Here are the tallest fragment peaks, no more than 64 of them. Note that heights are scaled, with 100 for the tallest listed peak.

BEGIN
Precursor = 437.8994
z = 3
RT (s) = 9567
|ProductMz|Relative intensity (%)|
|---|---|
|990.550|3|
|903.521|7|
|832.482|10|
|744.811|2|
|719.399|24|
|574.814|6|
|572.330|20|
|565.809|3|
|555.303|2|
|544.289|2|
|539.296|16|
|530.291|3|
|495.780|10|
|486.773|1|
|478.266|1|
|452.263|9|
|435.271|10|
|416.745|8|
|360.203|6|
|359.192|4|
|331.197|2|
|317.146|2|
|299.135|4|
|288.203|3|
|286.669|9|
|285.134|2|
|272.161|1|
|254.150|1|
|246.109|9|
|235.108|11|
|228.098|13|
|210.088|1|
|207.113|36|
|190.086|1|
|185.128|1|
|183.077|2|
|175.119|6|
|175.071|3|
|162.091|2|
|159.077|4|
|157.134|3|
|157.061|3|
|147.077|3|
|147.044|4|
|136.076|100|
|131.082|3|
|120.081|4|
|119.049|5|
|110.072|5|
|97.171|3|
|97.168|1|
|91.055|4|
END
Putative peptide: YASSALFHFLR
Certainty: 0.99
Molecular formula: C63H90N16O15; Error: -0.6 ppm; Share of listed intensity explained: 92%; Organism: Drosophila melanogaster; Neutral mass: 1310.676 Da
Identified fragments: 110.07 = Imm-H, 120.08 = Imm-F, 131.08 = int(AS-CO), 136.08 = Imm-Y, 147.08 = int(SS-CO), 157.06 = int(SS-H2O), 157.13 = int(AL-CO), 159.08 = int(AS), 175.07 = int(SS), 175.12 = y1, 185.13 = int(AL), 207.11 = a2, 228.10 = int(ASS-H2O), 235.11 = b2, 246.11 = int(ASS), 254.15 = int(SAL-H2O), 272.16 = int(SAL), 285.13 = int(FH), 286.67 = y4(2+), 288.20 = y2, 317.15 = int(ASSA), 359.19 = int(SSAL), 360.20 = y5(2+), 416.75 = y6(2+), 435.27 = y3, 452.26 = y7(2+), 486.77 = y8-H2O(2+), 495.78 = y8(2+), 530.29 = y9-H2O(2+), 539.30 = y9(2+), 555.30 = y4-NH3, 565.81 = y10-H2O(2+), 572.33 = y4, 574.81 = y10(2+), 719.40 = y5, 832.48 = y6, 903.52 = y7, 990.55 = y8

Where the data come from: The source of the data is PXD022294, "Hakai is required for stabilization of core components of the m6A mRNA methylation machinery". Species sampled: Drosophila melanogaster. Experimental condition: strain: S2R+; material: cells; genotype: control knockdown (lacZ dsRNA). The digestion used trypsin. Instrument: Q Exactive Plus (fragmentation by HCD).